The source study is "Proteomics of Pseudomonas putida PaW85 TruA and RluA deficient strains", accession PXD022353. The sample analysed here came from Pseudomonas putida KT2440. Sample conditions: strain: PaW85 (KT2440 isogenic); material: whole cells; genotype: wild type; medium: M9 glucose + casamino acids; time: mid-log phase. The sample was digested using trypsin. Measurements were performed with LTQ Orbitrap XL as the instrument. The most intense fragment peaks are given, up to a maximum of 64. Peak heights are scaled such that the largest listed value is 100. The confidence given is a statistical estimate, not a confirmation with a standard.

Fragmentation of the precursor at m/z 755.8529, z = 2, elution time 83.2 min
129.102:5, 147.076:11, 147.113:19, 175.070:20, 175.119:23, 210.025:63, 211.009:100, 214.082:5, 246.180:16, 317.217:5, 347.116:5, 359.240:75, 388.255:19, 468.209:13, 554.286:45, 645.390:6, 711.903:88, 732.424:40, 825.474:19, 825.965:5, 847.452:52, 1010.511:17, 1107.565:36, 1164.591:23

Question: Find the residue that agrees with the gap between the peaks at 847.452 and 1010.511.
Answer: Gap 163.059: tyrosine (Y), residue mass 163.063.

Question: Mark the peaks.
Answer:
129.102	y1-H2O
147.076	a2
147.113	y1
175.070	b2
214.082	b3-H2O
246.180	y2
317.217	y3
347.116	b4
388.255	y4
554.286	y11^2
645.390	y7
732.424	y8
847.452	y9
1010.511	y10
1107.565	y11
1164.591	y12

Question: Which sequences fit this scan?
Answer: SSGDGPYDSSAVAAVK
ID confidence: 0.99

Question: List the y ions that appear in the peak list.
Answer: y1, y2, y3, y4, y7, y8, y9, y10, y11 and y12.

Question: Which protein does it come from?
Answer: Colicin S4 and filamentous phage transport system (tolA, Q88NI6), residues 324 to 339.